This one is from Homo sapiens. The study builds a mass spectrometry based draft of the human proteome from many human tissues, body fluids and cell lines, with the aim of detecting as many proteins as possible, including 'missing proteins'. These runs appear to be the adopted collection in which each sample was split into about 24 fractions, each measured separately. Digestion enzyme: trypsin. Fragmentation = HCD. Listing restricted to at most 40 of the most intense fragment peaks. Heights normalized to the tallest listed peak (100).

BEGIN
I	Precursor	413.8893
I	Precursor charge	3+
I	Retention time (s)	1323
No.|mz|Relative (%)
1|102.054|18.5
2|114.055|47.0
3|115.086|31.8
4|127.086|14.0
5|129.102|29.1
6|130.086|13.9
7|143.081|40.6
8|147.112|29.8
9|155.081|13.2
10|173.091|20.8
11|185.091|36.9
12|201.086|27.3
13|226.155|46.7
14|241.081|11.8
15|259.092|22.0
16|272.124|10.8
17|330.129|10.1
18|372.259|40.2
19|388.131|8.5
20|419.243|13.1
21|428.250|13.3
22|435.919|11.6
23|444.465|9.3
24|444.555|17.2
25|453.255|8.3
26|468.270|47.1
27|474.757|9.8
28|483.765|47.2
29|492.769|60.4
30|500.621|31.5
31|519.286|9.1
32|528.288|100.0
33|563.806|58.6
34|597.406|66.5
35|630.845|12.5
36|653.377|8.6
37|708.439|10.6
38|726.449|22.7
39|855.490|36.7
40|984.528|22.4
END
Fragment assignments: {"imm(E)": 102.05, "b1": 114.06, "AA-28 internal": 115.09, "y1-18": 129.10, "y1-17": 130.09, "AA internal": 143.08, "y1": 147.11, "AE-28 internal": 173.09, "b2": 185.09, "AE internal": 201.09, "PK internal": 226.16, "EE-18 internal": 241.08, "EE internal": 259.09, "AAE internal": 272.12, "AEE internal": 330.13, "y3": 372.26, "EEE internal": 388.13, "y7-18^2": 419.24, "y7^2": 428.25, "y8-18^2": 483.77, "y8^2": 492.77, "y9-18^2": 519.29, "y9^2": 528.29, "y10^2": 563.81, "y5": 597.41, "y6-18": 708.44, "y6": 726.45, "y7": 855.49, "y8": 984.53}
Sequence: (+42.01)-AAAEEEPKPKK - 0.99
Elemental formula: C54H90N14O19
Cleavages seen: 8 of 10
Source protein: Adenosine kinase (ADK, P55263)
Residues: 2-12
Protein's organism: Homo sapiens
Observed mass: 1238.646 Da